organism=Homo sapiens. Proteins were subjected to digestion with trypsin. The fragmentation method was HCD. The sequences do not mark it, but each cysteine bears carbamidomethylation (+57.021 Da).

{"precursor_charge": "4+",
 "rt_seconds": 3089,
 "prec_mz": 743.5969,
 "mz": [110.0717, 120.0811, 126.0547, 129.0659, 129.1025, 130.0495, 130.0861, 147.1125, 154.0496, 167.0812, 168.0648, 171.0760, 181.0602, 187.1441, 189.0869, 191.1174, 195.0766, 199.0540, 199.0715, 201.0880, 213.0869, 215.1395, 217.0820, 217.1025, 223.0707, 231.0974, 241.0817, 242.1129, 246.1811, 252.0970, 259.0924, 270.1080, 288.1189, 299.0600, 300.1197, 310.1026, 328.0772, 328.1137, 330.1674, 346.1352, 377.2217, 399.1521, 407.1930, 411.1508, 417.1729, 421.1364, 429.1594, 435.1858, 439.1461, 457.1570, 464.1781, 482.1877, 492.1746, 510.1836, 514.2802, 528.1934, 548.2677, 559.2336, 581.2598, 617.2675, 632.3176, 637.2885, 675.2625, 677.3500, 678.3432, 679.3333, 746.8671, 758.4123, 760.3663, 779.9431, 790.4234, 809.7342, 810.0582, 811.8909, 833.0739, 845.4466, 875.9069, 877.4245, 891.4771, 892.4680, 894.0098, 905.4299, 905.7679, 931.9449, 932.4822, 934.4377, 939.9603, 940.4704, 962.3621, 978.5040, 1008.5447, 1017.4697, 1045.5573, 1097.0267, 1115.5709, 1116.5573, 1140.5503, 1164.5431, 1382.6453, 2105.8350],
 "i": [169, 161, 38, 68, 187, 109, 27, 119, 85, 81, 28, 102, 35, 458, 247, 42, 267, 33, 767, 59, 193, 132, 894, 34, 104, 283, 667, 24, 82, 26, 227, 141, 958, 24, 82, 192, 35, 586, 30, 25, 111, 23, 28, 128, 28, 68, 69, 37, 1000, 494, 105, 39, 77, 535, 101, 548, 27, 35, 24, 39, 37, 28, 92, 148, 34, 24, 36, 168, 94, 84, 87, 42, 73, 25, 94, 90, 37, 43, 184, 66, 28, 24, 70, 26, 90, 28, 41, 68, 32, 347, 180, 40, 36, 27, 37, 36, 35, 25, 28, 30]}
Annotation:
| m/z | ion |
|---|---|
| 147.11 | y1 |
| 246.18 | y2 |
| 377.22 | y3 |
| 514.28 | y4 |
| 677.35 | y5 |
| 790.42 | y6 |
| 891.48 | y7 |
| 978.50 | y8 |
| 1115.57 | y9 |
| 746.87 | y12++ |
| 875.91 | y14++ |
| 939.96 | y15++ |
| 760.37 | y19+++ |
| 833.07 | y21+++ |
| 259.09 | b2 |
| 129.10 | y1-H2O |
| 130.09 | y1-NH3 |
| 241.08 | b2-H2O |
| 328.11 | b3-H2O |
| 457.16 | b4-H2O |
| 528.19 | b5-H2O |
| 675.26 | b6-H2O |
| 962.36 | b9-H2O |
| 231.10 | a2 |
| 270.11 | int. SEA-H2O |
| 288.12 | int. SEA |
| 435.19 | int. SEAF |
| 110.07 | imm. H |
| 120.08 | imm. F |
| 940.47 | y15++ isotope |
Candidates, best first: {"EESEAFSEALKEETEFHSTLYHMVK": 0.99}
PTMs: none
Elemental formula: C131H195N31O46S
Calculated mass: 2970.3593 Da
Source protein: Dynein axonemal intermediate chain 7 (DNAI7, Q6TDU7)
Location: 657-681
Stretches of unproven order: S3-E4, A5-F6, S7-L10, T14-F16